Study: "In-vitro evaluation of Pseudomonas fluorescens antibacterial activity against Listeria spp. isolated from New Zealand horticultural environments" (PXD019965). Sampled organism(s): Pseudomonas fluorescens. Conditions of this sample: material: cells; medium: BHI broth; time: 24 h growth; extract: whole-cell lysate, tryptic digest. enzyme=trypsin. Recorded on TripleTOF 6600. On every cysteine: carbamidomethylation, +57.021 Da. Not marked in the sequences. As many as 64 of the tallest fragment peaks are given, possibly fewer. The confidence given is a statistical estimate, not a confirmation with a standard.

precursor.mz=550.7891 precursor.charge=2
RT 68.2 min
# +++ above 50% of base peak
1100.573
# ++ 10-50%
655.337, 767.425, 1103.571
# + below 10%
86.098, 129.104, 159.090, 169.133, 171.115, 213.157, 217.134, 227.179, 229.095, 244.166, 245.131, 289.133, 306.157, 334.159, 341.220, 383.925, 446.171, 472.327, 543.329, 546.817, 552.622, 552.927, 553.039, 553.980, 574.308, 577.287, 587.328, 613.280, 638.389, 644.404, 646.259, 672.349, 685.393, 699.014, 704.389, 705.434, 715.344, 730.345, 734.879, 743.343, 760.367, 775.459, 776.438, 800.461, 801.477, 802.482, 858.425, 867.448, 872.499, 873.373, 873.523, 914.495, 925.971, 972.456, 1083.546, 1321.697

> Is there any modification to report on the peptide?
No.

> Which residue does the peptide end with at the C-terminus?
Lysine, symbol K.

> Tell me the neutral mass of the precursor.
Using (m/z − 1.00728) × 2, the mass is 1099.564 Da.

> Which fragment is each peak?
244.166 [y2 +PK], 341.220 [y3 +P], 638.389 [y6 +SPI], 767.425 [y7 +E], 914.495 [y8 +F], 334.159 [b2 +WF], 760.367 [b6], 129.104 [y1-H2O], 306.157 [a2], 1100.573 [p], 86.098 [imm(L/I)], 159.090 [imm(W)]

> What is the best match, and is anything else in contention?
WFESPIPPK (prob. 0.99)